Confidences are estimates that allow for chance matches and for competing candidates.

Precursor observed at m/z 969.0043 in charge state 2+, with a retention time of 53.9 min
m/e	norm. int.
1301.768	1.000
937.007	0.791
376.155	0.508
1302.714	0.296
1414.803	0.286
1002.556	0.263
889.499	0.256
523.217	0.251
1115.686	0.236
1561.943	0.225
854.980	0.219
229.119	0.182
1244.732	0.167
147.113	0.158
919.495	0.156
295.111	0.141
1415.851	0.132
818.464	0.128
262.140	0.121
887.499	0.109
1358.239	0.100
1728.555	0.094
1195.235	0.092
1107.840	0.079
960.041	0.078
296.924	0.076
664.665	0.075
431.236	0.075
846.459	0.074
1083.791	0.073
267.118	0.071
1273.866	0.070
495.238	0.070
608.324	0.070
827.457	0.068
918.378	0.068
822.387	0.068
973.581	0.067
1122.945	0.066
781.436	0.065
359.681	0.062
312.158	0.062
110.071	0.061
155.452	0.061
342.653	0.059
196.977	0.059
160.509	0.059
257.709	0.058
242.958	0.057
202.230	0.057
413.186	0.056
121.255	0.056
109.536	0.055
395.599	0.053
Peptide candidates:
1. VEM(+15.99)FLGELLAARESLDK: 90%
PTMs: oxidation on M3 | Precursor mass error: -1.8 ppm | Intensity explained: 31% | Cleavages seen: 6 of 16 | Protein match: Nesprin-1 (SYNE1, Q8NF91) | Residues: 2560-2576 | Precursor neutral mass: 1935.994 Da | Order not shown by the fragments: V1-E2, L5-L8, L9-L15
Marked peaks:
- y1+, 147.113
- b2+, 229.119
- y2+, 262.140
- b3-CH4SO+, 312.158
- b3+, 376.155
- y14++, 781.436
- parent-CH4SO++, 937.007
- y9+, 1002.556
- y13+, 1414.803

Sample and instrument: Sample source (organism): Homo sapiens. The proteins had been digested by trypsin. MS/MS fragmentation: HCD.